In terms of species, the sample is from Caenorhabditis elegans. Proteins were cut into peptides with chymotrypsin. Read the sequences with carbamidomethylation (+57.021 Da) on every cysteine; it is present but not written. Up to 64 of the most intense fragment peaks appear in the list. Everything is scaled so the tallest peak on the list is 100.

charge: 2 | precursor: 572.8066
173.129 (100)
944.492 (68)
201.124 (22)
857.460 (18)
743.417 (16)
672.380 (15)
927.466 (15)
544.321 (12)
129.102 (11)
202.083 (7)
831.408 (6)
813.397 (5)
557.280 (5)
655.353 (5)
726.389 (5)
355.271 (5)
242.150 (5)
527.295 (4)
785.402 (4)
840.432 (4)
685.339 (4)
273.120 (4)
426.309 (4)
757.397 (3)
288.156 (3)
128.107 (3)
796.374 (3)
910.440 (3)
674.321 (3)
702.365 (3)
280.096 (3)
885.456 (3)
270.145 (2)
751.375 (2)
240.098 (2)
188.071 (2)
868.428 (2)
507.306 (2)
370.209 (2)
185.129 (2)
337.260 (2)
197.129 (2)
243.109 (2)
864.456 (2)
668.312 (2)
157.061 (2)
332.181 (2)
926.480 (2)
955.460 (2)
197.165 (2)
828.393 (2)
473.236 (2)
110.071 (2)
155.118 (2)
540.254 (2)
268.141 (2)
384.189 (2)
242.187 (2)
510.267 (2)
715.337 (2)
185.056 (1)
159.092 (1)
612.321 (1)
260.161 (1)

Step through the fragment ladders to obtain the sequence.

The precursor at m/z 572.8066 with charge 2+ has a neutral mass of 1143.599 Da.

Stepping through the y ions from the C-terminus, beginning from water plus a proton (19.018):
y2 260.161: +241.143 = a mass that would fit L/I + Q
y4 544.321: +284.160 = a mass that would fit Q + R
y5 672.380: +128.059 = Q
y6 743.417: +71.037 = A
y7 857.460: +114.043 = N
y8 944.492: +87.032 = S
Interval from the last y ion to the full peptide (MH+): 200.11 = a mass that would fit L/I + S, or T + V

b-ion series, N-terminus onward, starting at 1.007 (a proton):
b2 201.124: +200.117 = a mass that would fit L/I + S, or T + V
b3 288.156: +87.032 = S
b5 473.236: +185.080 = a mass that would fit A + N, or G + Q
b7 757.397: +284.161 = a mass that would fit Q + R
b8 885.456: +128.059 = Q
What remains between the final b ion and the whole peptide (MH+, less water)? 241.14 = a mass that would fit L/I + Q

Between the cleavages of b 757.397 and y 544.321, by the precursor mass: 156.10 = R

Combined: {200.117}SNAQRQ{241.143}. These steps give only the mass of each gap.

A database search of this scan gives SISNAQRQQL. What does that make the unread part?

SI accounts for the 200.117 gap (calc. 200.116).
QL accounts for the 241.143 gap (calc. 241.143).
Total: 1143.600 Da calculated, 1143.599 Da from the precursor.

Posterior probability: 99%
Assigned peaks:
173.129  a2
201.124  b2
202.083  int SN
242.150  y2-H2O
260.161  y2
270.145  b3-H2O
273.120  int SNA
288.156  b3
370.209  y3-H2O
384.189  b4-H2O
473.236  b5
527.295  y4-NH3
544.321  y4
655.353  y5-NH3
672.380  y5
726.389  y6-NH3
743.417  y6
757.397  b7
840.432  y7-NH3
857.460  y7
868.428  b8-NH3
885.456  b8
926.480  y8-H2O
927.466  y8-NH3
944.492  y8